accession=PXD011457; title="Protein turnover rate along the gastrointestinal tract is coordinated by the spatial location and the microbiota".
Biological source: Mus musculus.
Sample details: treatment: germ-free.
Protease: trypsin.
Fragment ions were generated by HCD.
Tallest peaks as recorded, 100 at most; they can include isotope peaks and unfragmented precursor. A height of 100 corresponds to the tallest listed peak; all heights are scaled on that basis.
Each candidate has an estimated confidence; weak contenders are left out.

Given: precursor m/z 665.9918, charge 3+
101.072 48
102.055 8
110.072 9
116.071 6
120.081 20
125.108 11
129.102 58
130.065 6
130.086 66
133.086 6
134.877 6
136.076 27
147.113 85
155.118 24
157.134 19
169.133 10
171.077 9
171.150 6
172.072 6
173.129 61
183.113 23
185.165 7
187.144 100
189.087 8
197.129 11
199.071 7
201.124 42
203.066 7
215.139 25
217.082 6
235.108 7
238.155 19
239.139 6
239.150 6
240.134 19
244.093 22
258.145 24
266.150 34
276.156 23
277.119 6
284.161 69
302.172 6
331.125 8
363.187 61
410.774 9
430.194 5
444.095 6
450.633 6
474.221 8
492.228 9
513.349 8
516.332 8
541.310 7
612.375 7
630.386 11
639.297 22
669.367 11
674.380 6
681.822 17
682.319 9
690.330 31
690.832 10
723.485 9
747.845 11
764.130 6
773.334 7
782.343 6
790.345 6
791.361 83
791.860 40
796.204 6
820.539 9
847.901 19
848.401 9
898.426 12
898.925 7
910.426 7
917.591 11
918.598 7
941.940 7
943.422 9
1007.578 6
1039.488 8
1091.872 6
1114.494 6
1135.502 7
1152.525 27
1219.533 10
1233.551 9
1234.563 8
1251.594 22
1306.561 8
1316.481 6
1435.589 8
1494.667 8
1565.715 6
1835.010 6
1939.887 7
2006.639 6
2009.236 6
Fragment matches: 147.113 -> y1 | 276.156 -> y2 | 363.187 -> y3 | 492.228 -> y4 | 639.297 -> y5 | 910.426 -> y7 | 1152.525 -> y9 | 1251.594 -> y10 | 690.330 -> y11^2 | 1494.667 -> y12 | 747.845 -> y12^2 | 791.361 -> y13^2 | 847.901 -> y14^2 | 898.426 -> y15^2 | 941.940 -> y16^2 | 201.124 -> b2 | 302.172 -> b3 | 129.102 -> y1-18 | 130.086 -> y1-17 | 258.145 -> y2-18 | 474.221 -> y4-18 | 1135.502 -> y9-17 | 681.822 -> y11-17^2 | 183.113 -> b2-18 | 284.161 -> b3-18 | 173.129 -> a2 | 171.077 -> int(ST-18) | 187.144 -> int(TL-28) | 189.087 -> int(ST) | 197.129 -> int(TL-18) | 199.071 -> int(ES-18) | 203.066 -> int(SD) | 215.139 -> int(TL) | 217.082 -> int(ES) | 244.093 -> int(DQ) | 277.119 -> int(FE) | 331.125 -> int(SDQ) | 430.194 -> int(SDQV) | 101.072 -> Imm-Q | 102.055 -> Imm-E | 120.081 -> Imm-F | 682.319 -> y11-17^2+i | 690.832 -> y11^2+i | 791.860 -> y13^2+i | 848.401 -> y14^2+i | 898.925 -> y15^2+i
Likeliest peptide: LSTLSDQVNQRDFESEK
ID confidence: secure, 99%
PTMs: none
Elemental formula: C83H134N24O33
Calculated mass: 1994.9545 Da
Explained intensity: 70%
Cleavages seen: 14 of 16
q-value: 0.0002
Protein: Unconventional myosin-XVIIIa (Myo18a, Q9JMH9)
Species: Mus musculus
Order not fixed by the main ion series: N9-Q10, R11-D12